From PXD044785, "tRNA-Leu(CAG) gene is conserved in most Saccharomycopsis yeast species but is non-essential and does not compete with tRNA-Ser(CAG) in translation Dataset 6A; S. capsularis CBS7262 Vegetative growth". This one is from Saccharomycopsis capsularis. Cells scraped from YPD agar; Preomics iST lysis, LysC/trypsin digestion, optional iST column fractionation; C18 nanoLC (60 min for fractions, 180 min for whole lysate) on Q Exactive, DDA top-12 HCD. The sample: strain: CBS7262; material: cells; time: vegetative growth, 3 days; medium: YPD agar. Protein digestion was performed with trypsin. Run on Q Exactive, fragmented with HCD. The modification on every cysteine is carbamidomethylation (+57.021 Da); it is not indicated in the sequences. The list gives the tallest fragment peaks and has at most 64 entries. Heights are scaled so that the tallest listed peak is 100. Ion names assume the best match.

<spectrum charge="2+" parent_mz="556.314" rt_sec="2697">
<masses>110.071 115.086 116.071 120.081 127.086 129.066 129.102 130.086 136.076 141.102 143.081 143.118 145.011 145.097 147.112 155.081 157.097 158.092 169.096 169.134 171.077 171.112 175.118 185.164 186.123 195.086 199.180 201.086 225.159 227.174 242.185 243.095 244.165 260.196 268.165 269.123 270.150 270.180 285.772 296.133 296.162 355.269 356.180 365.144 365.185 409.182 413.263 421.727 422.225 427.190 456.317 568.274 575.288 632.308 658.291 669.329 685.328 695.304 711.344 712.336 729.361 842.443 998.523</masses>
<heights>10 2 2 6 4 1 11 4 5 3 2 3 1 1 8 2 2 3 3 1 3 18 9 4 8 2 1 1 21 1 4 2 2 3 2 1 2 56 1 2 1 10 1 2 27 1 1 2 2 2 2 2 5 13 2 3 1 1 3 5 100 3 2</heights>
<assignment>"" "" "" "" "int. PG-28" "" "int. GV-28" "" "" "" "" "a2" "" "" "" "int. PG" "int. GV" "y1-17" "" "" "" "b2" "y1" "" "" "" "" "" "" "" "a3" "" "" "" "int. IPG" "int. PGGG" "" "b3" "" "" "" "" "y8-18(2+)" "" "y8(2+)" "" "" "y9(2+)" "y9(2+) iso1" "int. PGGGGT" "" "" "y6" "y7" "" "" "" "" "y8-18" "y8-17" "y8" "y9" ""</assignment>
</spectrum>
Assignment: IGVIPGGGGTQR (secure)
Mods: none
Calculated monoisotopic mass: 1110.6146 Da
Cleavages seen: 6 of 11
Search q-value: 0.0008
From protein: Enoyl-CoA hydratase (DASC09_001350, A0AAV5QEG3)
Protein positions: 141-152
Residues whose order the peaks leave open: I1-G2, G7-Q11